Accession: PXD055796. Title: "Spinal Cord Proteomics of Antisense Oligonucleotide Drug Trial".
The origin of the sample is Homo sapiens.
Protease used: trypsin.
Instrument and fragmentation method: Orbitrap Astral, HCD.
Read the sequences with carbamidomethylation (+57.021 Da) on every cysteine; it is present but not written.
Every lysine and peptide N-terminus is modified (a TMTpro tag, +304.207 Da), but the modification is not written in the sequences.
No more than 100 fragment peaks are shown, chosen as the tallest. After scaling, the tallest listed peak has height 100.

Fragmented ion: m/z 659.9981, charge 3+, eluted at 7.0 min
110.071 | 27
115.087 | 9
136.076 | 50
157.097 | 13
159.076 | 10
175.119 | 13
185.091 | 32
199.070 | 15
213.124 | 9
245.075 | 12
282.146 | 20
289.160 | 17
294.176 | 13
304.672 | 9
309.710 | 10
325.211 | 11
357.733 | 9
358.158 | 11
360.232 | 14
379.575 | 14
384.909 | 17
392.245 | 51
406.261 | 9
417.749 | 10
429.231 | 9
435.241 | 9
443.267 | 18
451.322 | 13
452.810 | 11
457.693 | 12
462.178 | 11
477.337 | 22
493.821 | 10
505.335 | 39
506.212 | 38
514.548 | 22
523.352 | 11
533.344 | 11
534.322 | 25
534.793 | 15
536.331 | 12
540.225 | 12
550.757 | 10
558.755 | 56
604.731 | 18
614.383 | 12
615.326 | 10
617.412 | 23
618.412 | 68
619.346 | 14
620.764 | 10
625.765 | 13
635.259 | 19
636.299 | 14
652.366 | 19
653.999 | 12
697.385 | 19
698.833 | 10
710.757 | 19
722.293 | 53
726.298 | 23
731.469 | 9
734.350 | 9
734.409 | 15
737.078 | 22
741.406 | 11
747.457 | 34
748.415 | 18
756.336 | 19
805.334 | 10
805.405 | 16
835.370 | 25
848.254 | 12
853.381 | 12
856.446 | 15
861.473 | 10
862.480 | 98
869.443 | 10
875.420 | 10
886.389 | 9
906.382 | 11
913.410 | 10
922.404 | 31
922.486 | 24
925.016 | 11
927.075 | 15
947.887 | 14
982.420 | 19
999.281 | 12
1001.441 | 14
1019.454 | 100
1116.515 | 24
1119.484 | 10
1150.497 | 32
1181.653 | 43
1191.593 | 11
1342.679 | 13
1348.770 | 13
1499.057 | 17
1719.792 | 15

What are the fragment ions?
m/z 175.119: y_1
m/z 282.146: internal-PPS
m/z 289.160: y_3
m/z 358.158: internal-LED
m/z 392.245: b_1
m/z 477.337: a_2
m/z 505.335: b_2
m/z 506.212: y_5
m/z 558.755: y_11^2
m/z 618.412: b_3
m/z 635.259: y_6
m/z 653.999: precursor-H2O^3
m/z 722.293: y_7
m/z 747.457: b_4
m/z 835.370: y_8
m/z 862.480: b_5
m/z 922.404: y_9
m/z 1001.441: y_10-H2O
m/z 1019.454: y_10
m/z 1116.515: y_11

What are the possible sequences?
{"SILEDPPSISEGCGGR": "high"}

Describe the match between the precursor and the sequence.
By calculation the m/z is 660.0005, which means an error of -3.7 ppm.

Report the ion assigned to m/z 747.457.
m/z: 747.457 | Ion: b_4 | Description: the first 4 residues (SILE), charge 1+

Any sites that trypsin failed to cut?
Zero.